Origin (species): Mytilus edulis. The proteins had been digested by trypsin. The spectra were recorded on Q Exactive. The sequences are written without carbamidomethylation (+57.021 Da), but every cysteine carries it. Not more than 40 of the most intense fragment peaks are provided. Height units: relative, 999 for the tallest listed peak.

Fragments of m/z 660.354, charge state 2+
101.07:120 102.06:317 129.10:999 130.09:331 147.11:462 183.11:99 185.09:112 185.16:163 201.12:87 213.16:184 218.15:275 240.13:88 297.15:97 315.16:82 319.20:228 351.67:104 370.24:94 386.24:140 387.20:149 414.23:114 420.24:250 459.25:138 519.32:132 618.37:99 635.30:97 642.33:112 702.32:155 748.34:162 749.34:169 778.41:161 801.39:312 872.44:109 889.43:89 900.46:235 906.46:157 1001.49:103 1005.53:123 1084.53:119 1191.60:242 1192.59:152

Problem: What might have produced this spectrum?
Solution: KGEVQCVVTTAK
Probability: 99%
Lower-ranked matches: none close

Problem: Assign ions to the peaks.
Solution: 129.10 -> y1-H2O, 147.11 -> y1, 130.09 -> y1-NH3, 102.06 -> imm. E, 801.39 -> b7, 218.15 -> y2, 420.24 -> y4, 1191.60 -> y11, 900.46 -> b8, 319.20 -> y3, 778.41 -> y7, 906.46 -> y8, 702.32 -> b6, 386.24 -> a4, 519.32 -> y5, 1005.53 -> y9, 101.07 -> imm. Q, 1084.53 -> b10-H2O, 414.23 -> b4, 351.67 -> b6++, 1001.49 -> b9, 618.37 -> y6, 297.15 -> b3-H2O, 201.12 -> y2-NH3, 315.16 -> b3

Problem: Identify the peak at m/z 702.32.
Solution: Peak at m/z 702.32, assigned b6: the first 6 residues (KGEVQC), charge 1+.

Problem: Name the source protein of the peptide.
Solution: Oligomycin sensitivity conferral protein (MEDL_12134, A0A8S3QNZ0), residues 132 to 143.

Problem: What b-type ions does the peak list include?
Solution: b3, b4, b6, b7, b8 and b9.